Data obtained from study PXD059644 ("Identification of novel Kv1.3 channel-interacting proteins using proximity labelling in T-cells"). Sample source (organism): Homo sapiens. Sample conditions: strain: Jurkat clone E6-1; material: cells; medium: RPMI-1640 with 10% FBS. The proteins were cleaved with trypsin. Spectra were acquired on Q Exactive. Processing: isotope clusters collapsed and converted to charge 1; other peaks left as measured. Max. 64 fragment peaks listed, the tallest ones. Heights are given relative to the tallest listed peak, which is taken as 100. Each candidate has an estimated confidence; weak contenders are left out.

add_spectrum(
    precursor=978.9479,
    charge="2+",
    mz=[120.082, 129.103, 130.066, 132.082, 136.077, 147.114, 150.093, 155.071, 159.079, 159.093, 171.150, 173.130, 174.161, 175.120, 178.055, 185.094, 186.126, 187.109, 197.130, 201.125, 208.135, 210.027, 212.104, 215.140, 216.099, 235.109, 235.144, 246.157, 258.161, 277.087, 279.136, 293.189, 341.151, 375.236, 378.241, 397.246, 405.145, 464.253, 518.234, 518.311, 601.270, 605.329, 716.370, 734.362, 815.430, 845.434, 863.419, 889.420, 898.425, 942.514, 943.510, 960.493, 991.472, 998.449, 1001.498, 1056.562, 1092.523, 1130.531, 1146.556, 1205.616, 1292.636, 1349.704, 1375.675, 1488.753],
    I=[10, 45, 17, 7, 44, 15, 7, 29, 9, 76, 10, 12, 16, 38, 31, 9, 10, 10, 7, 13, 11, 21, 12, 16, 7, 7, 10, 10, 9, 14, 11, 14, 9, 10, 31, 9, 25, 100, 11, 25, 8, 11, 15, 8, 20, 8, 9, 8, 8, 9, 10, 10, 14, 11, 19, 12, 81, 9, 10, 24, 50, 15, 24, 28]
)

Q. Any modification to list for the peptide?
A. Reportable modification: yes; oxidation on M1 and oxidation on M5.

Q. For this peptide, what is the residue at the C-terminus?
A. Arginine [R].

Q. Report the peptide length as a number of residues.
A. Its length is 16 residues.

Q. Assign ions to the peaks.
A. 175.12 [y1] | 277.09 [b2] | 375.24 [y3] | 405.15 [b3] | 518.23 [b4] | 601.27 [b5-CH4SO] | 605.33 [y5] | 716.37 [y6-H2O] | 734.36 [y6] | 863.42 [y7] | 991.47 [y8] | 1092.52 [y9] | 1205.62 [y10] | 1292.64 [y11] | 1375.68 [y12-CH4SO] | 1488.75 [y13-CH4SO]

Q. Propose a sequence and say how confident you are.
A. M[Oxidation]EQLM[Oxidation]SITQEETESLR
Confidence in the match: confident

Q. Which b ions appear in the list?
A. b2, b3 and b4.

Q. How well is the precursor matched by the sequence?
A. The m/z calculates to 978.9481, so the error is -0.2 ppm.